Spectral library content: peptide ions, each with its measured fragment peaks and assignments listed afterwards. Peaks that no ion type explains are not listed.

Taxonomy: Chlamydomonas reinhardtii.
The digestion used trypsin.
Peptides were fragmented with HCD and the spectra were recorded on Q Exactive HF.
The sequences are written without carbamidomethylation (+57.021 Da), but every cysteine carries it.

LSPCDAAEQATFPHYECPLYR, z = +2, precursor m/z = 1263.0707
133.043 4 imm C(cam)
175.119 17 y1+
201.124 7 b2+
230.096 7 int PC-CO
258.091 11 int PC
373.117 25 int PCD
444.153 19 int PCDA
460.148 4 int SPCD
515.192 16 int PCDAA
548.315 20 y4+
626.267 5 b6-H2O+
644.236 11 int PCDAAE
697.305 4 b7-H2O+
708.346 19 y5+
837.391 12 y6+
844.348 6 b8+
976.944 9 y16++
1000.442 17 y7+
1137.499 9 y8+
1163.003 14 y19++
1163.512 23 y19++ 13C
1234.571 100 y9+
1254.056 5 precursor-H2O++
1254.544 10 precursor-NH3++
1381.640 23 y10+
1482.688 18 y11+
1553.721 16 y12+
1681.750 9 y13+
ID confidence: 99%

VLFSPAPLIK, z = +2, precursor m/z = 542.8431
120.081 40 imm F
129.102 4 y1-H2O+
130.086 4 y1-NH3+
141.102 3 int PA-CO
147.113 6 y1+
169.097 8 int PA
183.149 6 int PL-CO
185.165 100 a2+
207.113 11 int FS-CO
211.144 17 int PL
213.160 48 b2+
233.164 5 int LF-CO
235.108 9 int FS
238.118 3 int SPA-H2O
256.129 3 int SPA
260.197 10 y2+
261.159 4 int LF
282.181 3 int APL
319.715 12 y6++
324.228 11 int PLI
348.191 2 int LFS
360.229 3 b3+
379.234 12 int PAPL
403.197 3 int FSPA
470.334 52 y4+
492.318 7 int PAPLI
638.423 36 y6+
725.454 19 y7+
854.517 4 y8-H2O+
872.524 27 y8+
985.608 3 y9+
ID confidence: 99%